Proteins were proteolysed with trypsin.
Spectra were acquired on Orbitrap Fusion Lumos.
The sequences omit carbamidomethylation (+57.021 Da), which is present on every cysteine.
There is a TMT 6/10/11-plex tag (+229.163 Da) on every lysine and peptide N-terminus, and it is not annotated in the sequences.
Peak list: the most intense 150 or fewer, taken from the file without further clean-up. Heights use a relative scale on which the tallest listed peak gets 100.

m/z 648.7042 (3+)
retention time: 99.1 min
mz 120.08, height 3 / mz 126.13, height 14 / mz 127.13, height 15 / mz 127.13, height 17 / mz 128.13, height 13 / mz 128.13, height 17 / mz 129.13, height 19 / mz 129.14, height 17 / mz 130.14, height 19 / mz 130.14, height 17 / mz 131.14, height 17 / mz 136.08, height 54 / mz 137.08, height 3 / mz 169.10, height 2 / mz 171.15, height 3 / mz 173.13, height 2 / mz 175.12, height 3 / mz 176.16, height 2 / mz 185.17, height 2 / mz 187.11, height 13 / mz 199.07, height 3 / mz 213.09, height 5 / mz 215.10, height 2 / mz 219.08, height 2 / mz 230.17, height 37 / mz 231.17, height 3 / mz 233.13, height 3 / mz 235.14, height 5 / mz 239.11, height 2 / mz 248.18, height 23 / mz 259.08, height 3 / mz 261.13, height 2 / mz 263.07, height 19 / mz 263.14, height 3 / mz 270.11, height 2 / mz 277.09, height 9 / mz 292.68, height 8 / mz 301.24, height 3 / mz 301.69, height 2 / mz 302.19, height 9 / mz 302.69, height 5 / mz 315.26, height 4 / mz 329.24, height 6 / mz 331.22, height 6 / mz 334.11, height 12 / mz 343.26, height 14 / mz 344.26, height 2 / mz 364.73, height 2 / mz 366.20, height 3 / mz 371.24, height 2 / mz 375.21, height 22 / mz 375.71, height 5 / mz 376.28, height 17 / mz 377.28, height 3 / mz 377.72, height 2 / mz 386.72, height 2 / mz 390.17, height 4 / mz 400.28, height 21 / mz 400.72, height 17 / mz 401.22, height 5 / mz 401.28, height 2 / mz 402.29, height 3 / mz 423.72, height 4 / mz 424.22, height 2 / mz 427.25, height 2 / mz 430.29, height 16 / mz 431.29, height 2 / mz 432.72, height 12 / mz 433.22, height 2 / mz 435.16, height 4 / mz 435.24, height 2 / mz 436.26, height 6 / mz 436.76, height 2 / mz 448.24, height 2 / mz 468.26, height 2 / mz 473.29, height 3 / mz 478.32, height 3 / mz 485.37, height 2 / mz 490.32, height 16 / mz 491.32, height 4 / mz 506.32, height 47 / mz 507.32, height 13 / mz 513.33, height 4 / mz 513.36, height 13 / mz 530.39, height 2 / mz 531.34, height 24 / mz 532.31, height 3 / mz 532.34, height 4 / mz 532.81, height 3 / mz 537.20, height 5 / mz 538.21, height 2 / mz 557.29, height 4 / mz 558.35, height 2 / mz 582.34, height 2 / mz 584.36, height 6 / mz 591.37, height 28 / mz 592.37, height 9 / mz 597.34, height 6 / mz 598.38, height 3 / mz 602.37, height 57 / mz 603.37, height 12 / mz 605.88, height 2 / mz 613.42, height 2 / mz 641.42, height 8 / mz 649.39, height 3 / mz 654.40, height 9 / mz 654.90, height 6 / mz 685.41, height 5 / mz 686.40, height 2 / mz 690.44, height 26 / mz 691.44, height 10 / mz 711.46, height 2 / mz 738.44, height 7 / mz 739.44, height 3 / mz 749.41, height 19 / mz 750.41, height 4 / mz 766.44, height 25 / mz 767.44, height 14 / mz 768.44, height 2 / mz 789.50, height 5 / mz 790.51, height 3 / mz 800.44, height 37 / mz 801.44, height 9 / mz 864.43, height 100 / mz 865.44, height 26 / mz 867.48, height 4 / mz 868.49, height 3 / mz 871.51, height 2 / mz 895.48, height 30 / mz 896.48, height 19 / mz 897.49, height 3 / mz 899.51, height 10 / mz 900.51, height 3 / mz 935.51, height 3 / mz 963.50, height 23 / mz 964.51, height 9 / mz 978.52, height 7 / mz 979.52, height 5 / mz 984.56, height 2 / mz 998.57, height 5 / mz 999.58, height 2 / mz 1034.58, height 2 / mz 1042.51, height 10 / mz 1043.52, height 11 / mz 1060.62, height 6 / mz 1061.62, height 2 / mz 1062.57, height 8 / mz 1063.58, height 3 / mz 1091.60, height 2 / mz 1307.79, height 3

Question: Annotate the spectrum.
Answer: 126.13 [tag reporter]; 127.13 [tag reporter]; 127.13 [tag reporter]; 128.13 [tag reporter]; 128.13 [tag reporter]; 129.13 [tag reporter]; 129.14 [tag reporter]; 130.14 [tag reporter]; 130.14 [tag reporter]; 131.14 [tag reporter]; 136.08 [Y immonium]; 137.08 [Y immonium iso1]; 230.17 [cleaved tag]; 231.17 [cleaved tag iso1]; 315.26 [a1]; 343.26 [b1]; 344.26 [b1 iso1]; 376.28 [y1]; 377.28 [y1 iso1]; 390.17 [internal PYE]; 473.29 [y2-NH3]; 478.32 [a2]; 490.32 [y2]; 491.32 [y2 iso1]; 506.32 [b2]; 507.32 [b2 iso1]; 537.20 [internal PYEM(+15.99)]; 538.21 [internal PYEM(+15.99) iso1]; 591.37 [y3]; 592.37 [y3 iso1]; 690.44 [y4]; 691.44 [y4 iso1]; 738.44 [a4]; 739.44 [a4 iso1]; 766.44 [b4]; 767.44 [b4 iso1]; 768.44 [b4 iso2]; 789.50 [y5]; 790.51 [y5 iso1]; 867.48 [a5]; 868.49 [a5 iso1]; 895.48 [b5]; 896.48 [b5 iso1]; 897.49 [b5 iso2]; 978.52 [b6-CH4SO]; 979.52 [b6-CH4SO iso1]; 1042.51 [b6]; 1043.52 [b6 iso1]; 1091.60 [b7-CH4SO]

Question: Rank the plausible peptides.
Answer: IYPYEM(+15.99)LVVTNK (high, 99%)